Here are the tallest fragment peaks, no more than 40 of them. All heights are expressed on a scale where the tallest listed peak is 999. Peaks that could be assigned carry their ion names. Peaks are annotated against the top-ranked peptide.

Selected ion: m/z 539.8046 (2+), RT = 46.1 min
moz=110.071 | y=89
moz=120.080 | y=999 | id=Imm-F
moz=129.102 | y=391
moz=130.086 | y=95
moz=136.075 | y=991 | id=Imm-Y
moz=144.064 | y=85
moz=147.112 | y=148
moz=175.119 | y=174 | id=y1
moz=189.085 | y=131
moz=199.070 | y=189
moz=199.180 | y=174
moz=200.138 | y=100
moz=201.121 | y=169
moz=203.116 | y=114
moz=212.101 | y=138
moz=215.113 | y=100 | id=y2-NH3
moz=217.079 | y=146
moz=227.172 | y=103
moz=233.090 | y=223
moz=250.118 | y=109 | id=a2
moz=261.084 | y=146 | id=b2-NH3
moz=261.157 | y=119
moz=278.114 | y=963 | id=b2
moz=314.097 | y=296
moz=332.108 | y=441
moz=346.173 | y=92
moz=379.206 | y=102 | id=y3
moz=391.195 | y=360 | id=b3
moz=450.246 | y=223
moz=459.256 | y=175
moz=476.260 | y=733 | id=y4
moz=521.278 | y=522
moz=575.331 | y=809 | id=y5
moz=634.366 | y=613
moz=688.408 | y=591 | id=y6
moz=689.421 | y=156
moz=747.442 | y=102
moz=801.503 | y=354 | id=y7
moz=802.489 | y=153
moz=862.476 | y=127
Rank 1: YNLIVPFGR, near certain
Formula: C52H79N13O12; Calculated monoisotopic mass: 1077.5971 Da; Mass error: -2.3 ppm; Cleavages seen: 6 of 8; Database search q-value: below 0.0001; Neutral mass: 1077.595 Da; Residues the ladder does not order: Y1-N2, F7-G8

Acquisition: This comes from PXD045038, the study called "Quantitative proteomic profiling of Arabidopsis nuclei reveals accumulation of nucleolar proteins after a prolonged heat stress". The biological material was derived from Arabidopsis thaliana. The peptides result from digestion with trypsin. Instrument: Q Exactive Plus.